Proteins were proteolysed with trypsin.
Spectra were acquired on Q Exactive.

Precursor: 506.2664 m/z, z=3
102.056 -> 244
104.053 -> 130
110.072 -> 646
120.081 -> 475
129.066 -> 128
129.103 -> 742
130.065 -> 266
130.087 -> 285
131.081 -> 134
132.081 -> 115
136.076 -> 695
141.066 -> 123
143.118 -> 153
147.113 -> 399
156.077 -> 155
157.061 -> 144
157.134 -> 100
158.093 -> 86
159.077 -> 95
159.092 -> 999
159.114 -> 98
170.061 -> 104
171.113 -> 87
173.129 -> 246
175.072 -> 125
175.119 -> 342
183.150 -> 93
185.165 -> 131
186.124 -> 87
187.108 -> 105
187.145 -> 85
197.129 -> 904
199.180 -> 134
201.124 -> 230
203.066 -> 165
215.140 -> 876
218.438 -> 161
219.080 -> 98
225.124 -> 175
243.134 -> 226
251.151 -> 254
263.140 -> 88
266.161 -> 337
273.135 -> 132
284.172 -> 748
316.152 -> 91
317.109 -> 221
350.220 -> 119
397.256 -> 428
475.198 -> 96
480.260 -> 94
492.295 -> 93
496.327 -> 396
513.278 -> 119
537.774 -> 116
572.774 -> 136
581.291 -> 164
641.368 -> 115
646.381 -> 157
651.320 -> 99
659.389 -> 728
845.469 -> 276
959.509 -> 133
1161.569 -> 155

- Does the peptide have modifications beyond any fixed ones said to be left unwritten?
  No, nothing to report.

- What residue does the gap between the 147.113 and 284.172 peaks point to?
  The separation is 137.059, consistent with histidine (H) at residue mass 137.059.

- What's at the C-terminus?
  Residue: lysine (K).

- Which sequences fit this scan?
  - ELLSDNWYVLHK [0.99]

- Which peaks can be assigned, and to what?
  a1 at 102.06, imm. H at 110.07, y1-H2O at 129.10, y1-NH3 at 130.09, imm. Y at 136.08, y1 at 147.11, imm. W at 159.09, int LS-CO at 173.13, int SD-CO at 175.07, int LS at 201.12, int SD at 203.07, a2 at 215.14, b2-H2O at 225.12, b2 at 243.13, int LH at 251.15, int YV at 263.14, y2-H2O at 266.16, y2 at 284.17, int LSD at 316.15, int SDN at 317.11, int VLH at 350.22, y3 at 397.26, y7++ at 480.26, y4 at 496.33, y8++ at 537.77, y9-NH3++ at 572.77, y9++ at 581.29, y5 at 659.39, y6 at 845.47, y7 at 959.51, y9 at 1161.57

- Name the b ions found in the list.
  b2.

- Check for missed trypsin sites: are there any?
  No missed cleavages.

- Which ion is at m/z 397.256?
  The ion observed at m/z 397.256 is y3. It represents the last 3 residues (LHK), charge 1+.